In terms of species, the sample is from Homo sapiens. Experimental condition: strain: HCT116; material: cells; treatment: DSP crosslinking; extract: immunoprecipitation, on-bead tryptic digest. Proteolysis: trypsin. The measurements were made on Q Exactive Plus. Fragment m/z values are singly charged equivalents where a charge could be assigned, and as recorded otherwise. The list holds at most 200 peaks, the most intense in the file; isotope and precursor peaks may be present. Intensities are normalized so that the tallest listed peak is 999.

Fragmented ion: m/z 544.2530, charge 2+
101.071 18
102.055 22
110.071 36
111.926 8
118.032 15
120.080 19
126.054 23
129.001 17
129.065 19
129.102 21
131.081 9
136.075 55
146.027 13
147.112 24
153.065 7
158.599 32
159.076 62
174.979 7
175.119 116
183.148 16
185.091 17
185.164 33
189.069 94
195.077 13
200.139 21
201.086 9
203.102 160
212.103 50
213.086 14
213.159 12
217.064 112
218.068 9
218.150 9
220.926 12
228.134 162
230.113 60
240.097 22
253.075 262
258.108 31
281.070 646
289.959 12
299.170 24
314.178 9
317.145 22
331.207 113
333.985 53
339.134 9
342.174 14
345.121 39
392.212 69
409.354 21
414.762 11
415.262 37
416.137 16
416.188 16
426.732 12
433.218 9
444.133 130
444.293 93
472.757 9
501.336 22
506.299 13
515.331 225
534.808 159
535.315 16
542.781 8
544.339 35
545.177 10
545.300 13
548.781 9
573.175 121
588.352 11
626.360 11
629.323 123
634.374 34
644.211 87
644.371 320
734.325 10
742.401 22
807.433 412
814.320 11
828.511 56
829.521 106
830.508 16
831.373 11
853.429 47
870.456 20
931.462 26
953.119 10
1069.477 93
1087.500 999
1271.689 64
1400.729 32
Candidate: C(+39.99)HYEALGVR [75%]; or something unlisted [25%]
Precursor neutral mass: 1086.491 Da
Assignments:
175.12	y_1
331.21	y_3
444.29	y_4
515.33	y_5
644.37	y_6
807.43	y_7
281.07	b_2
444.13	b_3
573.18	b_4
644.21	b_5
814.32	b_7
626.36	y_6-H2O
253.08	a_2
416.14	a_3
545.18	a_4
1087.50	prec
201.09	internal EA
102.06	imm(E)
110.07	imm(H)
136.08	imm(Y)